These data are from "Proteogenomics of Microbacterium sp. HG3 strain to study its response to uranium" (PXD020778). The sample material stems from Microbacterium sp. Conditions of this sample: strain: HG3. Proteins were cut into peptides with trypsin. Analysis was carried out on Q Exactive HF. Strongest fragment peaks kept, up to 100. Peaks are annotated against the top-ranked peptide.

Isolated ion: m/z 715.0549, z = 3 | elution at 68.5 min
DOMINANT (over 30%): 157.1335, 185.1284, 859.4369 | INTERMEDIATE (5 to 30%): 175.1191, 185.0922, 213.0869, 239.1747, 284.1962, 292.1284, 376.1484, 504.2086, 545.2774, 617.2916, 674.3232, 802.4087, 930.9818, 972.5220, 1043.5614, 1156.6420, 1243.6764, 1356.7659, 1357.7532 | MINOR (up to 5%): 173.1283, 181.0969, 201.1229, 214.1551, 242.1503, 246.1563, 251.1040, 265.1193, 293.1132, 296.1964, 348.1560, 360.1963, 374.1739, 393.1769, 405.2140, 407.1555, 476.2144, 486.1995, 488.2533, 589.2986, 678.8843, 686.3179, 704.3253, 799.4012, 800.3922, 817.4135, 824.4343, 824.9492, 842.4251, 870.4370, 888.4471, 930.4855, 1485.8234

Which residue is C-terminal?
Arginine, written R.

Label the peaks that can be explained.
175.12 is y1 +R; 246.16 is y2 +A; 360.20 is y3 +N; 488.25 is y4 +Q; 545.28 is y5 +G; 674.32 is y6 +E; 802.41 is y7 +K; 859.44 is y8 +G; 972.52 is y9 +I; 1043.56 is y10 +A; 1156.64 is y11 +L; 1243.68 is y12 +S; 1356.77 is y13 +L; 678.88 is y13^2; 824.43 is y15^2 +YQ; 930.49 is y17^2 +PD; 185.13 is b2 +AL; 284.20 is b3 +V; 157.13 is a2; 173.13 is int(LS-CO); 185.09 is int(PD-CO); 201.12 is int(LS); 213.09 is int(PD); 214.16 is int(QL-CO); 242.15 is int(QL); 292.13 is int(YQ); 376.15 is int(PDY); 405.21 is int(YQL); 407.16 is int(DYQ); 504.21 is int(PDYQ); 617.29 is int(PDYQL); 704.33 is int(PDYQLS)

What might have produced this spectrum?
ALVPDYQLSLAIGKEGQNAR
Probability: 0.99

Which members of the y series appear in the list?
y1, y2, y3, y4, y5, y6, y7, y8, y9, y10, y11, y12, y13, y15 and y17.